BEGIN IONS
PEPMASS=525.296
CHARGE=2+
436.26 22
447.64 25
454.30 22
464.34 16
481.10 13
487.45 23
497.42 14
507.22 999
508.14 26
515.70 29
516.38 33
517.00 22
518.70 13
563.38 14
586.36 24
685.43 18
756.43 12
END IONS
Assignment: GVHAVVGTPGR (very likely, 90%)
Cleavages seen: 2 of 10
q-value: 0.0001
Neutral mass: 1048.577 Da
Order not fixed by the main ion series: G1-V5, G7-R11
Fragment ions: 436.26 = a5 | 464.34 = b5 | 516.38 = p-H2O 2+ | 563.38 = b6 | 586.36 = y6

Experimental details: Species listed for the study: Bathymodiolus thermophilus and Bathymodiolus azoricus. Recorded for this sample: material: gill tissue. For digestion, trypsin was used. Low-resolution MS/MS; allow 0.5 m/z on fragment masses.